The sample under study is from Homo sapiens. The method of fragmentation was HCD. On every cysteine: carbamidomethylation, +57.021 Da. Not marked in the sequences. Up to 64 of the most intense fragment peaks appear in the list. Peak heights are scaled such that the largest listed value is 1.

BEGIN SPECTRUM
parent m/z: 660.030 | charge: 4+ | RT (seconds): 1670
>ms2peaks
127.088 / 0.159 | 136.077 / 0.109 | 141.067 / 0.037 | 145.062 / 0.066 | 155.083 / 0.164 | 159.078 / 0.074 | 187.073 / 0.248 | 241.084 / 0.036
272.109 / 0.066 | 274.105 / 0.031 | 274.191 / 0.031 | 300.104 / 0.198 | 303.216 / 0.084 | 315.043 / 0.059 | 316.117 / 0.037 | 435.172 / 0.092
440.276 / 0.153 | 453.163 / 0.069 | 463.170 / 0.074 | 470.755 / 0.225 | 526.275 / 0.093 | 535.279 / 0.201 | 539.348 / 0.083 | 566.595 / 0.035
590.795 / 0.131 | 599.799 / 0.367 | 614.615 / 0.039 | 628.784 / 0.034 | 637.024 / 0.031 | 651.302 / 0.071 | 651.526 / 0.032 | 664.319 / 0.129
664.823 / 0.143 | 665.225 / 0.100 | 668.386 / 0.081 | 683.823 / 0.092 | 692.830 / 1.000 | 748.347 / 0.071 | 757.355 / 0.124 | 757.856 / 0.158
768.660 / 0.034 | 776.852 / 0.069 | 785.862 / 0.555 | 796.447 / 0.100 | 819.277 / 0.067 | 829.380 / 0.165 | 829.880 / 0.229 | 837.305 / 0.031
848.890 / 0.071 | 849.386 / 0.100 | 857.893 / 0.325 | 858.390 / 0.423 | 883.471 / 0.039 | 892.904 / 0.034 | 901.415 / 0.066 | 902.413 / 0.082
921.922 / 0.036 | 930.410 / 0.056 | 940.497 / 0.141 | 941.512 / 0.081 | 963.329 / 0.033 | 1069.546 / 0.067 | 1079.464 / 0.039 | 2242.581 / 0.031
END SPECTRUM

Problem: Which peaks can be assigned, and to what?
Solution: {"303.22": "y2", "440.28": "y3", "539.35": "y4", "668.39": "y5", "796.45": "y7", "883.47": "y8", "940.50": "y9", "470.76": "y9^2+", "1069.55": "y10", "535.28": "y10^2+", "599.80": "y11^2+", "664.32": "y12^2+", "692.83": "y13^2+", "757.36": "y14^2+", "785.86": "y15^2+", "829.38": "y16^2+", "857.89": "y17^2+", "901.42": "y18^2+", "300.10": "b2", "463.17": "b3", "665.23": "b5", "526.28": "y10-18^2+", "590.80": "y11-18^2+", "683.82": "y13-18^2+", "748.35": "y14-18^2+", "776.85": "y15-18^2+", "848.89": "y17-18^2+", "849.39": "y17-17^2+", "892.90": "y18-17^2+", "1079.46": "y22-17^2+", "819.28": "b7-17", "963.33": "b9-17", "272.11": "a2", "435.17": "a3", "145.06": "int GS", "159.08": "int GE-28", "187.07": "int GE", "274.11": "int SGE", "316.12": "int EGE", "136.08": "imm(Y)", "664.82": "y12^2+ 13C", "757.86": "y14^2+ 13C", "829.88": "y16^2+ 13C", "858.39": "y17^2+ 13C"}

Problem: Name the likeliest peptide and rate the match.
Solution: {"[Acetyl]-PCYSDNGSGSGEGEEEGSGAEVHRK": "99%"}

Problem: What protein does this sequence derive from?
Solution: Tomoregulin-1 (TMEFF1, Q8IYR6), residues 142 to 166.